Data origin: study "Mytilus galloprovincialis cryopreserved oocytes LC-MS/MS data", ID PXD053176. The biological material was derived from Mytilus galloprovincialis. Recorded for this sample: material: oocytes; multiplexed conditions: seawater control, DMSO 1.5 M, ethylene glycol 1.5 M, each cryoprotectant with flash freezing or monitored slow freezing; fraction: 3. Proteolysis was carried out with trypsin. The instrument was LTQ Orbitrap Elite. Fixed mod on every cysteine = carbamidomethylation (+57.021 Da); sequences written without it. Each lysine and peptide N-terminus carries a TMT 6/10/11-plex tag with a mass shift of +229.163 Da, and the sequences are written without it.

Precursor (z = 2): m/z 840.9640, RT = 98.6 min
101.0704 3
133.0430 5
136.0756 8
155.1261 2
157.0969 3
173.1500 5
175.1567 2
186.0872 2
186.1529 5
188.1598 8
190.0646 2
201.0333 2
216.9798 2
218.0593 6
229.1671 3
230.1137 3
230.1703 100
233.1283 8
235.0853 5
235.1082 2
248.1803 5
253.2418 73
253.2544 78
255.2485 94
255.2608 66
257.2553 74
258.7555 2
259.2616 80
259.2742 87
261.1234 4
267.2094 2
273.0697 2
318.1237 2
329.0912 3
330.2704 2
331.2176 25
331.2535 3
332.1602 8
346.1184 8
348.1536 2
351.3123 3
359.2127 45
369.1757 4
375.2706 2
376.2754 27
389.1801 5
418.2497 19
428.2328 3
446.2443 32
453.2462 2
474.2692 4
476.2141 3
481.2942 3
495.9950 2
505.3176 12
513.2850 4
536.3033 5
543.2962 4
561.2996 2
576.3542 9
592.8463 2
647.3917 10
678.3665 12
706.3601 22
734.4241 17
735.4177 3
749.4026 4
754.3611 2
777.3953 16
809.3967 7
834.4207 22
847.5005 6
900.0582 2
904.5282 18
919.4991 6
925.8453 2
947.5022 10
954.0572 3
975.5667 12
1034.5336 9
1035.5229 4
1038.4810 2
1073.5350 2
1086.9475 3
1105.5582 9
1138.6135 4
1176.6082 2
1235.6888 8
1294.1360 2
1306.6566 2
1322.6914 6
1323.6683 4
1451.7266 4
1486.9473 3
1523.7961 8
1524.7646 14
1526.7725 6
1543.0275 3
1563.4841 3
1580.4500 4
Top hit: ESPYAGLSAAEK, 0.99
Chemical formula: C69[13C]8H123N15[15N]2O24
Theoretical neutral mass: 1679.9136 Da
Mass error: -0.1 ppm
Backbone bonds with an ion: 11 of 11
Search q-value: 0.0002
From protein: Mitochondrial import inner membrane translocase subunit Tim21 (MGAL_10B070073, A0A8B6HEJ9)
Location: 82-93
Organism: Mytilus galloprovincialis
Observed mass: 1679.913 Da
Fragment annotation: 230.17 [intact tag]; 359.21 [b(1)]; 446.24 [b(2)]; 376.28 [y(1)]; 331.22 [a(1)]; 834.42 [b(6)]; 706.36 [b(4)]; 418.25 [a(2)]; 904.53 [y(7)]; 734.42 [y(5)]; 777.40 [b(5)]; 505.32 [y(2)]; 678.37 [a(4)]; 975.57 [y(8)]; 647.39 [y(4)]; 947.50 [b(7)]; 1034.53 [b(8)]; 576.35 [y(3)]; 332.16 [int PYA]; 1235.69 [y(10)]; 136.08 [imm Y]; 847.50 [y(6)]; 389.18 [int PYAG]; 543.30 [b(3)]; 749.40 [a(5)]; 230.11 [int SAA]; 428.23 [b(2)-H2O]; 1176.61 [b(10)]; 348.15 [int SPY]; 561.30 [y(9)-NH3²⁺]